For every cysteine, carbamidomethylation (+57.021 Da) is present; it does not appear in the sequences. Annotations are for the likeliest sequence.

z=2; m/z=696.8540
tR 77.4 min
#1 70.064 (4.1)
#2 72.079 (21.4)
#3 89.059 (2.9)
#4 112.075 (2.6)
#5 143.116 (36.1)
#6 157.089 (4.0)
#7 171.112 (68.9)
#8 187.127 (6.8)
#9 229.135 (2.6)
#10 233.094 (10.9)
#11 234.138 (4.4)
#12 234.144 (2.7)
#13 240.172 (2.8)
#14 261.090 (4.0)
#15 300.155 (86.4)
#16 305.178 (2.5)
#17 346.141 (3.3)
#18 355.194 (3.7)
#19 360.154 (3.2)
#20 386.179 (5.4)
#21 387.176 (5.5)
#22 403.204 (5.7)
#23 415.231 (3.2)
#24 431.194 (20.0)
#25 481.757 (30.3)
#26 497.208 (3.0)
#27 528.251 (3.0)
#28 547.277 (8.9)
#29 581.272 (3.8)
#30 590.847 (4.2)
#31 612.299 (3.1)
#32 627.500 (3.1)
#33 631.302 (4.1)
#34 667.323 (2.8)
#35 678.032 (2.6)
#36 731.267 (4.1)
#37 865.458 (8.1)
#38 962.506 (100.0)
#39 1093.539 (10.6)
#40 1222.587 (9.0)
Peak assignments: 234.144 y2 +SK; 305.178 y3 +A; 865.458 y8; 962.506 y9 +P; 481.757 y9(2+); 1093.539 y10 +M; 547.277 y10(2+); 1222.587 y11 +E; 171.112 b2 +AV; 300.155 b3 +E; 431.194 b4 +M; 528.251 b5 +P; 143.116 a2; 233.094 internal EM-CO; 261.090 internal EM; 415.231 internal PGLF; 70.064 imm. P; 72.079 imm. V
Assignment: AVEMPGLFWGASK (confidence 99%)
Calculated monoisotopic mass: 1391.6908 Da; Matched intensity: 84%; From protein: Elongation factor 1-beta 1 (L484_022530, W9R533); Protein positions: 158-170; Order not shown by the fragments: A1-V2, G6-G10, S12-K13

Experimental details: Sample organism: Morus alba. Experimental condition: material: suspension culture cells; extract: total protein, phenol extraction, tryptic digest; time: 72 h. Proteolysis was carried out with trypsin. The fragmentation method was CID, and the measurements were made on 6550 iFunnel Q-TOF LC/MS.